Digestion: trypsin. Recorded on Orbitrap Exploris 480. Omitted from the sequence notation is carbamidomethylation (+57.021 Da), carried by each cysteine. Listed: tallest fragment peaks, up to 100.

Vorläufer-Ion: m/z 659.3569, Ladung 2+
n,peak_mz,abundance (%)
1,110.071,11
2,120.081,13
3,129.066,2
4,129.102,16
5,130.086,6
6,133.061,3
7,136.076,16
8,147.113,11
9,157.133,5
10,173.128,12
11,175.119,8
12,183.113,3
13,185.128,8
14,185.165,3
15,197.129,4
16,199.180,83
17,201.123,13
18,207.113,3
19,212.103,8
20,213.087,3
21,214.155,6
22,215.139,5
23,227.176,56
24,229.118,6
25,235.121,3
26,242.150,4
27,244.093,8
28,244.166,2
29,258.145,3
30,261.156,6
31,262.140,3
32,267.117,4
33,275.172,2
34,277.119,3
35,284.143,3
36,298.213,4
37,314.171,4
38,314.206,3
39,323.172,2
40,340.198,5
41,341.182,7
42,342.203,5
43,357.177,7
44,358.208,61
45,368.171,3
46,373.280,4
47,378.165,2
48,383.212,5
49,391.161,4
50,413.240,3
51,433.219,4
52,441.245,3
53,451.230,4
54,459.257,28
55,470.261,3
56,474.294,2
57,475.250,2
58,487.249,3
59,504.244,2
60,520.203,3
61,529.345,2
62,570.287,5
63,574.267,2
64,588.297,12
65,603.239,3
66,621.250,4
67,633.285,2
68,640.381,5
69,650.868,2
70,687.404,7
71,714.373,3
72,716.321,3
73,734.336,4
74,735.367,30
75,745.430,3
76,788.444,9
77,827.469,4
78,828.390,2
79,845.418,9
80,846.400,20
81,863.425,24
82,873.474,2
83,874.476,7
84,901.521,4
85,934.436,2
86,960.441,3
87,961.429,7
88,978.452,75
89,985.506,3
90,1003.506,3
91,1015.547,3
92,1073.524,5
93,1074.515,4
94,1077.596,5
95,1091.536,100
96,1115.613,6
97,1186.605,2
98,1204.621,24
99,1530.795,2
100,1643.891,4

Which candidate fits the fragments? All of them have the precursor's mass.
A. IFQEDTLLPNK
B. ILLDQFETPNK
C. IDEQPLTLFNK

The peptide is ILLDQFETPNK (B). Ion matches (b and y): 6 for A, 11 for B and 4 for C.

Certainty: very high
Assigned peaks: {"y1": 147.113, "y2": 261.156, "y3": 358.208, "y4": 459.257, "y5": 588.297, "y6": 735.367, "y7": 863.425, "y8": 978.452, "y9": 1091.536, "y10": 1204.621, "b2": 227.176, "y1-H2O": 129.102, "y1-NH3": 130.086, "y3-H2O": 340.198, "y3-NH3": 341.182, "y4-H2O": 441.245, "y5-H2O": 570.287, "y7-H2O": 845.418, "y7-NH3": 846.400, "y8-H2O": 960.441, "y8-NH3": 961.429, "y9-H2O": 1073.524, "y9-NH3": 1074.515, "y10-H2O": 1186.605, "a2": 199.180, "LD-CO internal": 201.123, "PN internal": 212.103, "LD internal": 229.118, "DQ internal": 244.093, "FE internal": 277.119, "LLD internal": 342.203, "LDQ internal": 357.177, "FET internal": 378.165, "DQF internal": 391.161, "LLDQ internal": 470.261, "LDQF internal": 504.244, "DQFE internal": 520.203, "immonium F": 120.081}